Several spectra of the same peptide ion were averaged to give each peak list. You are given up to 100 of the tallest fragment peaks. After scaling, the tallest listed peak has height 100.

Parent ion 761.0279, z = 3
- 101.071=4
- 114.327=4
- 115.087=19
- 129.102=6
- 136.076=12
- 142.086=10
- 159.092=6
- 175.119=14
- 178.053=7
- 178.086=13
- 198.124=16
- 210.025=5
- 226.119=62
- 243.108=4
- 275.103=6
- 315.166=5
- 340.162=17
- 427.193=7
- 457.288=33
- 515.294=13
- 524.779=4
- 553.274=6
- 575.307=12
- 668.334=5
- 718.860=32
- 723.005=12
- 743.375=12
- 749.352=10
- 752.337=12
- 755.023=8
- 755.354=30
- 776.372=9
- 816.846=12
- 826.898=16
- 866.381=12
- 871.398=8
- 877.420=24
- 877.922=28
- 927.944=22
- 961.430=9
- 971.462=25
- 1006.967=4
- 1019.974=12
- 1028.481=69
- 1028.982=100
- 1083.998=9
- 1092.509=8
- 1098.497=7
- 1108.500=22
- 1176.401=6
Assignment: PQNSTTTDTGETPRIEGFSSR
How sure: 99%
Modifications: none
Chemical formula: C93H149N29O38
Monoisotopic mass: 2280.0618 Da
Intensity explained: 67%
Protein's organism: Escherichia coli
Order not fixed by the main ion series: G10-E11, P13-E16, G17-S20
Ions assigned: {"101.071": "imm Q", "175.119": "y1", "198.124": "a2", "226.119": "b2", "243.108": "QN internal", "340.162": "b3", "427.193": "b4", "524.779": "y9++", "553.274": "y5", "575.307": "y10++", "668.334": "y12++", "718.860": "y13++", "755.023": "parent-H2O+++", "755.354": "parent-NH3+++", "776.372": "y14++", "826.898": "y15++", "877.420": "y16++", "877.922": "y16++ 13C", "927.944": "y17++", "971.462": "y18++", "1019.974": "y19-NH3++", "1028.481": "y19++", "1028.982": "y19++ 13C", "1083.998": "y20-NH3++", "1092.509": "y20++"}

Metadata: Origin (species): Escherichia coli. Fragment ions were generated by HCD.